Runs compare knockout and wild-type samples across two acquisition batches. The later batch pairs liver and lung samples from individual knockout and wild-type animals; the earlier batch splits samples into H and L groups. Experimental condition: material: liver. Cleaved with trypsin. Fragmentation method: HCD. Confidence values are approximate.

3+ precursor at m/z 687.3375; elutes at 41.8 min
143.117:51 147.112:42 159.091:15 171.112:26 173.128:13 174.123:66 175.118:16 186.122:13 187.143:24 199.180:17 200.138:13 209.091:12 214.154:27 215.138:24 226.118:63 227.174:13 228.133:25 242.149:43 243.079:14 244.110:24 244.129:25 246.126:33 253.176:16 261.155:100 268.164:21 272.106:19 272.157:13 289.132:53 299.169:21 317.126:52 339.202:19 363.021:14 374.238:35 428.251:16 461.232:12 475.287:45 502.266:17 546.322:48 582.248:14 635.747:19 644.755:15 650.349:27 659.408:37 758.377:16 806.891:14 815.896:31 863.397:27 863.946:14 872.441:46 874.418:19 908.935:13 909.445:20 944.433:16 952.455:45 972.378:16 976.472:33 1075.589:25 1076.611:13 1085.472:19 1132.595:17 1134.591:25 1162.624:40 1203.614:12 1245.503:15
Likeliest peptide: (cam)-VC(cam)IDSEHSSDTLLATLNK 80%
What each peak is: 147.112 = y1, 261.155 = y2, 374.238 = y3, 475.287 = y4, 546.322 = y5, 659.408 = y6, 1075.589 = y10, 1162.624 = y11, 650.349 = y12++, 758.377 = y14++, 815.896 = y15++, 872.441 = y16++, 952.455 = y17++, 317.126 = b2, 644.755 = b11++, 244.129 = y2-NH3, 806.891 = y15-H2O++, 635.747 = b11-H2O++, 289.132 = a2, 187.143 = int(TL-CO), 199.180 = int(LL-CO), 200.138 = int(LN-CO), 215.138 = int(TL), 227.174 = int(LL), 228.133 = int(LN)